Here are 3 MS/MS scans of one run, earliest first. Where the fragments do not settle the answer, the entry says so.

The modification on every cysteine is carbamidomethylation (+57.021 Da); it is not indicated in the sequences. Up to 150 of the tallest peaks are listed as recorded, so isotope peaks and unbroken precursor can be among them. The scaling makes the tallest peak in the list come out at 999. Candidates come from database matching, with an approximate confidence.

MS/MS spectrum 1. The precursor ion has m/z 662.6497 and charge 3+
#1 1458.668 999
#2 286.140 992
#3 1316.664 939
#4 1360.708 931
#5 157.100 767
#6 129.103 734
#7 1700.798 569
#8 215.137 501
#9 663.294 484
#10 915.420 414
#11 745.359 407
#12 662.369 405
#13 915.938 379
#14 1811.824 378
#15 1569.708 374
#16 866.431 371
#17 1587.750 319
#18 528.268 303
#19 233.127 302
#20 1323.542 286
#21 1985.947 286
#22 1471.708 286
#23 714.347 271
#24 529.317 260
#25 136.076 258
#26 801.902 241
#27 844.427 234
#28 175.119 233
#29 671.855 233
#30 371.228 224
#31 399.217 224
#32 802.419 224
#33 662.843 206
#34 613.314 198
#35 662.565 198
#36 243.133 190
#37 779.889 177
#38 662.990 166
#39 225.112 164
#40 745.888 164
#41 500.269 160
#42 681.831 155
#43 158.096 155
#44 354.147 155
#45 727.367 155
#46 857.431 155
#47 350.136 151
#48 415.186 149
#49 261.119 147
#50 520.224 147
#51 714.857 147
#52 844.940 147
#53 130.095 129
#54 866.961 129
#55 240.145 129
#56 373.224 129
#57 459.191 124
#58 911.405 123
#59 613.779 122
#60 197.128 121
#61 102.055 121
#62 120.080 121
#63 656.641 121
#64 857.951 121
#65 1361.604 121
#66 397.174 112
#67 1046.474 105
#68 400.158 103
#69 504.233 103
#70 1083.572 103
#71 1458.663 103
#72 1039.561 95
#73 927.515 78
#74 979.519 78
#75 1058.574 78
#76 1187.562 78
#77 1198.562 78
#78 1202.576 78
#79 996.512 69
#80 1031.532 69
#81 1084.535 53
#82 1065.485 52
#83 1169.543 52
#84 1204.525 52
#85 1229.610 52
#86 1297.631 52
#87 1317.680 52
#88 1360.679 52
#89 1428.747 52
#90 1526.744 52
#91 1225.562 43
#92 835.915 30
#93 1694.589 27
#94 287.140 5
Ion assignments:
175.119 y1 +R
529.317 y4 +PTR
911.405 y7 +NTS(+79.97)
1198.562 y10 +SSL
1361.604 y11 +Y
1458.668 y12 +P
1700.798 y14 +IE
915.420 y15++ +E
157.100 b2 +GV
286.140 b3 +E
399.217 b4 +I
528.268 b5 +E
1811.824 b16
504.233 y8-NH3++
1360.708 y12-H3PO4
1569.708 y13-H2O
745.359 y13-H3PO4++
801.902 y14-H3PO4++
866.431 y15-H3PO4++
857.431 b16-H3PO4++
129.103 a2
371.228 a4
500.269 a5
656.641 parent-H2O+++
215.137 int EI-CO
243.133 int EI
102.055 Imm-E
136.076 Imm-Y
Candidate: GVEIEPYSSLNTS(+79.97)PTRR, probability 80%; GVEIEPYSSLNT(+79.97)SPTRR, probability 5%
Same sequence; the site is what is uncertain.

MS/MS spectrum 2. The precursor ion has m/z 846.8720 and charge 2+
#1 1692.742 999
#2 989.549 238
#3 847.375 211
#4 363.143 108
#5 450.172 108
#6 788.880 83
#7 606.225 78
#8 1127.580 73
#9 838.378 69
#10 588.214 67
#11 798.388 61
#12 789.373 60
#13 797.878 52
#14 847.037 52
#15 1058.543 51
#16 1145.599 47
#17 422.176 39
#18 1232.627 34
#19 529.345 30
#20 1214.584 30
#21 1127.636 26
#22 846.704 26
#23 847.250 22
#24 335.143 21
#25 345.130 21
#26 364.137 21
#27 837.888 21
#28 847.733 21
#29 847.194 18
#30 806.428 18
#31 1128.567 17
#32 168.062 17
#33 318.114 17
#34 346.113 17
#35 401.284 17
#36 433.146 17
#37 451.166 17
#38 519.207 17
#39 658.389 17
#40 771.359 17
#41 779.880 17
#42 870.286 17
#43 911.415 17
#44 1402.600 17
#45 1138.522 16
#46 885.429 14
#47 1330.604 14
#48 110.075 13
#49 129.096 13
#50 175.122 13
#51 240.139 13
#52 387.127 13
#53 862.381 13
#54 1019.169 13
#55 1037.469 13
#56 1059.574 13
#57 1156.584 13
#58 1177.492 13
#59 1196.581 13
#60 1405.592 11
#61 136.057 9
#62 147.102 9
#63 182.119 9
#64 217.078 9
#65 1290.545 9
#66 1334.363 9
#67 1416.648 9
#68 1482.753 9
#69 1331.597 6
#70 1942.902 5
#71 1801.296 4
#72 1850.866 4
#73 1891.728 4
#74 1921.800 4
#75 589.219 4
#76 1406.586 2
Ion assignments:
175.122 y1 +R
401.284 y3 +LI
529.345 y4 +Q
658.389 y5 +E
989.549 y8 +PSF
1330.604 y11 +SSS(+79.97)
363.143 b3 +(-17.03)-QNH
450.172 b4 +S
1058.543 y9-H3PO4
1138.522 y9-H2O
1145.599 y10-H3PO4
1232.627 y11-H3PO4
345.130 b3-H2O
346.113 b3-NH3
433.146 b4-NH3
606.225 b6-H3PO4
870.286 b8-H2O
335.143 a3
422.176 a4
797.878 parent-H3PO4++
1692.742 parent
1331.597 y11 iso1
Candidate: (-17.03)-QNHSSS(+79.97)PSFEQLIR, probability 90%; (-17.03)-QNHSS(+79.97)SPSFEQLIR, probability 10%
Same sequence; the site is what is uncertain.
Share of listed intensity explained: 60%

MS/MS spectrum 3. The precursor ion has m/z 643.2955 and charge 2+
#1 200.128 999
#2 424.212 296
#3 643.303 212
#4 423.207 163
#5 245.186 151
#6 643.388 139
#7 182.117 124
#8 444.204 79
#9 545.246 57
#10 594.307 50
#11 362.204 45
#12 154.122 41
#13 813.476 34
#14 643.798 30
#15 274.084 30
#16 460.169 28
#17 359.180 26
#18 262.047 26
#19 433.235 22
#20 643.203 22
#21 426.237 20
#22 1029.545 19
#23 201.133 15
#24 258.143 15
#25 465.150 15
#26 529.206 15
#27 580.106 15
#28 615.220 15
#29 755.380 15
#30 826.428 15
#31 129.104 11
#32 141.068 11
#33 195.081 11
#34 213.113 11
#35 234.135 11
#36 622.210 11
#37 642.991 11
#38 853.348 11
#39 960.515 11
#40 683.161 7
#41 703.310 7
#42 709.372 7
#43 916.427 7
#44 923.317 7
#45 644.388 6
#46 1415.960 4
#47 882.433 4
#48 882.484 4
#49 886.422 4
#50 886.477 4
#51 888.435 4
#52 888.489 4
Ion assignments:
362.204 y3 +SQK
433.235 y4 +A
813.476 y8
960.515 y9 +M(+15.99)
853.348 b8
258.143 y2-NH3
1029.545 y10-H3PO4
141.068 b2-H2O
545.246 b6-H3PO4
755.380 b8-H3PO4
594.307 parent-H3PO4++
Candidate: TGS(+79.97)M(+15.99)GIPIASQK, probability 45%; T(+79.97)GSM(+15.99)GIPIASQK, probability 40%
Same sequence; the site is what is uncertain.

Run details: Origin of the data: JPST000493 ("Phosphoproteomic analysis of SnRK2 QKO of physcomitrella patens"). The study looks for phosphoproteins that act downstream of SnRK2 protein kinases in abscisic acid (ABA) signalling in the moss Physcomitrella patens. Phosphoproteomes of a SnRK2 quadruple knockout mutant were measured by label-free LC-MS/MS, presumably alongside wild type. Phosphopeptide analysis by LC-MS/MS on a TripleTOF 5600; identification with Mascot and label-free quantification with Skyline. Cleavage enzyme: trypsin. Spectra were acquired on TripleTOF 5600.